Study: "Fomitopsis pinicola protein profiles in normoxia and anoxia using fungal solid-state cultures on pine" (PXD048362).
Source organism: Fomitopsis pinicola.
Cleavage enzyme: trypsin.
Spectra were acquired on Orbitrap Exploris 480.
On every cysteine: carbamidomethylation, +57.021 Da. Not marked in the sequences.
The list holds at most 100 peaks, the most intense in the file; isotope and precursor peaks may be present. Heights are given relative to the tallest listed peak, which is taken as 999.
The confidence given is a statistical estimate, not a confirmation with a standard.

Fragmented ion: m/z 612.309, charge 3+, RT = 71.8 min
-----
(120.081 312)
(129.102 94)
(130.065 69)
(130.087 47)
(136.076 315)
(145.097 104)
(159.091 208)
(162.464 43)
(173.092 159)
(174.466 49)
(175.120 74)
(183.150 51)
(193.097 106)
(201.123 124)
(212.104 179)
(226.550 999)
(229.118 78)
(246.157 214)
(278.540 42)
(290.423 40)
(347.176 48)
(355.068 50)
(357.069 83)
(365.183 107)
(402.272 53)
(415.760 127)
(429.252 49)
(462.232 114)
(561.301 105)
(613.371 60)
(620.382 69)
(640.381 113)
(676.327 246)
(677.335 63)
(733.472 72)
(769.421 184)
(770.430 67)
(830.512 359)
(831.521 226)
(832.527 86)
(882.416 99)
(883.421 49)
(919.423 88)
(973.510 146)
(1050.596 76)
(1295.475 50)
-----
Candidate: ARILADEFGWDVTDAR
Estimated probability: 99%
Lower-ranked matches: none found
Modified residues: none
Molecular formula: C81H123N23O26
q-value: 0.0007
Source protein: Elongation factor 2 (FOMPIDRAFT_1023239, S8E972)
Protein positions: 616-631
Residues whose order the peaks leave open: A1-D6, T13-D14
Ion assignments:
120.081 imm F
159.091 imm W
175.120 y1+
246.157 y2+
462.232 y4+
561.301 y5+
640.381 b6+
676.327 y6+
677.335 y6+ M+1
769.421 b7+
770.430 b7+ M+1
919.423 y8+
973.510 b9+